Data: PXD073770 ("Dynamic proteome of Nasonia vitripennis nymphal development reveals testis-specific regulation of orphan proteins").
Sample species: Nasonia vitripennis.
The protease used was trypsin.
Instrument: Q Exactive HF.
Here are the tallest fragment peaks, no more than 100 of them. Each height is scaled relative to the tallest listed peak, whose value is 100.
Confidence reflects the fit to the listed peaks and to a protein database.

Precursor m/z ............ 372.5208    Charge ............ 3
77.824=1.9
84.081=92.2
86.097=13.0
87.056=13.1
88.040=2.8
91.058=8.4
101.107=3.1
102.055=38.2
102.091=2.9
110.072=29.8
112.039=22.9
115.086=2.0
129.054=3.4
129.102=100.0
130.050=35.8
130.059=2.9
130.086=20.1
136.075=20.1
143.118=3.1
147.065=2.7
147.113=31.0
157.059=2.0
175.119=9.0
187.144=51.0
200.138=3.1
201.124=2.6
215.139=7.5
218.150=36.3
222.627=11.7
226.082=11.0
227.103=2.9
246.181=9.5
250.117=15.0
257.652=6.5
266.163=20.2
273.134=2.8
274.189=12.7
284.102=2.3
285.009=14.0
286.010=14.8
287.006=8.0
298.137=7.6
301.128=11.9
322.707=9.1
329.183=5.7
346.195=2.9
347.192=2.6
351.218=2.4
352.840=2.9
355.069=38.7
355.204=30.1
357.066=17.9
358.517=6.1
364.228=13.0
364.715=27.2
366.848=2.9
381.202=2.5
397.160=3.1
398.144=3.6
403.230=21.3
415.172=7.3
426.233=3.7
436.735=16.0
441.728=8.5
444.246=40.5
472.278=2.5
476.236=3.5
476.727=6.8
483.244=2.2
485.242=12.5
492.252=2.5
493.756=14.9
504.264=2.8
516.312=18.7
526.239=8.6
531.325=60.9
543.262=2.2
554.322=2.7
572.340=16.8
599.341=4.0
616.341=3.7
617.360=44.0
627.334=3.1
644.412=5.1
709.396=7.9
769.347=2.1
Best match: [Acetyl]-SNYHKPEAK - very high
Formula: C49H74N14O16; Calculated monoisotopic mass: 1114.5407 Da; Error: -0.1 ppm; Explained intensity: 51%; Protein match: transketolase (100115215, A0A7M7G1J0)
Ion assignments: 147.113 y1 +K, 218.150 y2 +A, 347.192 y3 +E, 444.246 y4 +P, 222.627 y4 2+, 572.340 y5 +K, 709.396 y6 +H, 355.204 y6 2+, 436.735 y7 2+ +Y, 493.756 y8 2+ +N, 130.050 b1 +[Acetyl]-S, 129.102 y1-H2O, 130.086 y1-NH3, 200.138 y2-H2O, 201.124 y2-NH3, 329.183 y3-H2O, 426.233 y4-H2O, 346.195 y6-H2O 2+, 485.242 y8-NH3 2+, 226.082 b2-H2O, 102.055 a1, 366.848 precursor-NH3 3+, 298.137 internal PEA, 415.172 internal NYH, 84.081 imm. K-NH3, 87.056 imm. N, 101.107 imm. K, 110.072 imm. H, 136.075 imm. Y